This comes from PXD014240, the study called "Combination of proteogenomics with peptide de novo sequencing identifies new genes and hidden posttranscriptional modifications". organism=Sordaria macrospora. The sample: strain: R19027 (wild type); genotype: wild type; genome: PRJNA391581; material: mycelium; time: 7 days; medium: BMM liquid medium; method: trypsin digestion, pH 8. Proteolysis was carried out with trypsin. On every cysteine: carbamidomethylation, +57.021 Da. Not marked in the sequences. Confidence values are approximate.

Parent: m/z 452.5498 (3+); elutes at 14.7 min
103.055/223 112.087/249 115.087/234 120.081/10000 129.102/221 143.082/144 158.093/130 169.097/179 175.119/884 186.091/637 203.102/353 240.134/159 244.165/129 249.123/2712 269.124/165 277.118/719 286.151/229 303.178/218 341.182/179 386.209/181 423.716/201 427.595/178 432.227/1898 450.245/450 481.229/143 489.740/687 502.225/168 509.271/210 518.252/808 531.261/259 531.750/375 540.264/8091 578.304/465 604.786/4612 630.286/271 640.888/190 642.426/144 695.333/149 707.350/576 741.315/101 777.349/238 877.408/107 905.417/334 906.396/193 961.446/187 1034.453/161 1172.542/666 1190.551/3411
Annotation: 112.087 = imm(R-NH3) | 120.081 = imm(F) | 158.093 = y1-NH3 | 175.119 = y1 | 249.123 = a2 | 277.118 = b2 | 286.151 = y2-NH3 | 303.178 = y2 | 423.716 = y6-NH3++ | 432.227 = y6++ | 450.245 = y3 | 481.229 = y7-NH3++ | 489.740 = y7++ | 502.225 = int. ETDR | 531.261 = y8-H2O++ | 531.750 = y8-NH3++ | 540.264 = y8++ | 578.304 = y4 | 604.786 = y9++ | 707.350 = y5 | 906.396 = b7 | 961.446 = y7-NH3 | 1190.551 = y9-H2O
Matches:
1. FETDREQFQR | 0.99
PTMs: none
Formula: C58H86N18O20
Calculated monoisotopic mass: 1354.6266 Da
Source protein: MYND-type domain-containing protein (SMACR_05877, A0A8S8ZI91)
Protein positions: 217-226
Precursor neutral mass: 1354.628 Da
Residues the ladder does not order: none